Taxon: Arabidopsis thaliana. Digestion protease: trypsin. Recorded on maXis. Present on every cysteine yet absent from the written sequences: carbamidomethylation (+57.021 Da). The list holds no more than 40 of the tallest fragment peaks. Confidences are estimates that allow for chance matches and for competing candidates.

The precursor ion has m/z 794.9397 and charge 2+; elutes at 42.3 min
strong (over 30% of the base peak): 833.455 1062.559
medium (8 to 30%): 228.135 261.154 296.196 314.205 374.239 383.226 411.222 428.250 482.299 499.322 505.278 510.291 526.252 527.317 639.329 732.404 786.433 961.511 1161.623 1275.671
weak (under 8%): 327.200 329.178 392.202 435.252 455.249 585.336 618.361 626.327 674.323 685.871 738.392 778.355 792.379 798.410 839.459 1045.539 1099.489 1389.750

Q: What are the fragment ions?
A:
261.15 y(2)
374.24 y(3)
505.28 y(4)
618.36 y(5)
732.40 y(6)
833.46 y(7)
961.51 y(8)
1062.56 y(9)
1161.62 y(10)
1275.67 y(11)
314.21 b(3)
428.25 b(4)
527.32 b(5)
1045.54 y(9)-NH3
685.87 y(12)-H2O(2+)
296.20 b(3)-H2O
411.22 b(4)-NH3
510.29 b(5)-NH3
839.46 b(8)-H2O
499.32 a(5)
786.43 p-NH3(2+)
228.14 internal LN
327.20 internal LNV

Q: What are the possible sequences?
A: SLLNVTQTNLMLNK (firm, 99%)

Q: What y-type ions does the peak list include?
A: y2, y3, y4, y5, y6, y7, y8, y9, y10 and y11.

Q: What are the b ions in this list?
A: b3, b4 and b5.

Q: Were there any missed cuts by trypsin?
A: No missed cleavages.